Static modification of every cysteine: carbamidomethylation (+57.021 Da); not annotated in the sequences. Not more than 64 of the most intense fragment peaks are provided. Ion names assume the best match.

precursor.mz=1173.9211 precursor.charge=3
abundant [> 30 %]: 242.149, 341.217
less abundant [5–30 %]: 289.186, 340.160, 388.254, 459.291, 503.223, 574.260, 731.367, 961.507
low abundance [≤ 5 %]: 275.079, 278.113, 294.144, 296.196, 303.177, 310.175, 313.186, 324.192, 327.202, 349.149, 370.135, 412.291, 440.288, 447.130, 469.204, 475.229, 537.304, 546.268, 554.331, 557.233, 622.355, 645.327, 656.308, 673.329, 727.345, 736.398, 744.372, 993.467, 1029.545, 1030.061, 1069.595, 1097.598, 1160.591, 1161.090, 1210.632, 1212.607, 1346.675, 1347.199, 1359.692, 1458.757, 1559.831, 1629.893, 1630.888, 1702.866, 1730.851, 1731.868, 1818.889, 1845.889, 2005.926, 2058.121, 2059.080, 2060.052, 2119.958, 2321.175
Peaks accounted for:
242.149,b2
341.217,b3
961.507,y9
289.186,y3
340.160,int. PQN
388.254,y4
503.223,int. PQNY
574.260,int. PQNYA
459.291,y5
1029.545,y20²⁺
275.079,int. NC
673.329,int. PQNYAV
1161.090,y22²⁺ iso1
349.149,int. NYA
1346.675,y26²⁺
327.202,int. QVV
622.355,y6
278.113,int. NY
440.288,b4
313.186,int. VVN
1630.888,y16 iso1
554.331,b5
1160.591,y22²⁺
324.192,b3-NH3
412.291,a4
736.398,y7
1629.893,y16
447.130,int. CNGN[Deamidated]
537.304,b5-NH3
Ranked matches:
* LQVVNCNGN[Deamidated]TVFDGELEAGRALTVPQNYAVAAK (5%)
* LQVVNCNGNTVFDGELEAGR[Deamidated]ALTVPQNYAVAAK (5%)
* LQVVNCNGNTVFDGELEAGRALTVPQ[Deamidated]NYAVAAK (5%)
* LQVVNCN[Deamidated]GNTVFDGELEAGRALTVPQNYAVAAK (5%)
Same sequence; the site is what is uncertain.
Measured neutral mass: 3518.741 Da

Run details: Digestion: trypsin. Fragmentation | HCD.